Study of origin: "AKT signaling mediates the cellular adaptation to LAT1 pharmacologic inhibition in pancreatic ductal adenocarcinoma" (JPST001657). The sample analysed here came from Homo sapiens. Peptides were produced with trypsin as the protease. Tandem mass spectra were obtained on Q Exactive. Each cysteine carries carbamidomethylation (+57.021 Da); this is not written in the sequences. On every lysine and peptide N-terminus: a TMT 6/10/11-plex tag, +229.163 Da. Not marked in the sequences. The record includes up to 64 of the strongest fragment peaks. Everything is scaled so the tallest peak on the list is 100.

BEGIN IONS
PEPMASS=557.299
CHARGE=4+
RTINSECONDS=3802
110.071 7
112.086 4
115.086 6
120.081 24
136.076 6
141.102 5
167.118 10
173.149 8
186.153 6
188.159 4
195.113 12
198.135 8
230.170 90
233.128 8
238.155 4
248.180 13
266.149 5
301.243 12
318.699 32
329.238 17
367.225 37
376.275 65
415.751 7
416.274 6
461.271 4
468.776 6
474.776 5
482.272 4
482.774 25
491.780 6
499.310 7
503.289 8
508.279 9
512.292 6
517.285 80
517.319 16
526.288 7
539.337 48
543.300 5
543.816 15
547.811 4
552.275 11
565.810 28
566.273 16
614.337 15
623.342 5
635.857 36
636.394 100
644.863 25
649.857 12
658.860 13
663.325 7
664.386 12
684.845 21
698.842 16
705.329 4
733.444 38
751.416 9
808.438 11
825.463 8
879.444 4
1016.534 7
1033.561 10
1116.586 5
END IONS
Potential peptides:
1. VSTFSGRS(ph)PPAPPPYK, probability 0.99
PTMs: phosphorylation on S8
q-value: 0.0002
Protein match: Histone-lysine N-methyltransferase 2B (KMT2B, Q9UMN6)
Location: 2281-2296
Fragment assignments: y1 +K = 376.275 | y2 +Y = 539.337 | y3 +P = 636.394 | y3 2+ = 318.699 | y4 +P = 733.444 | y4 2+ = 367.225 | y5 2+ +P = 415.751 | b1 +V = 329.238 | b2 +S = 416.274 | b3 +T = 517.319 | b4 +F = 664.386 | b5 +S = 751.416 | b6 +G = 808.438 | b7 2+ +R = 482.774 | b8 2+ +S(ph) = 566.273 | b10 2+ +PP = 663.325 | b11 2+ +A = 698.842 | b3-H2O = 499.310 | b8-H3PO4 = 1033.561 | b8-H3PO4 2+ = 517.285 | b9-H3PO4 2+ = 565.810 | b10-H3PO4 2+ = 614.337 | b11-H3PO4 2+ = 649.857 | a1 = 301.243 | internal PP-CO = 167.118 | internal PP = 195.113 | internal PPA = 266.149 | R-NH3 immonium = 112.086 | F immonium = 120.081 | Y immonium = 136.076 | whole tag = 230.170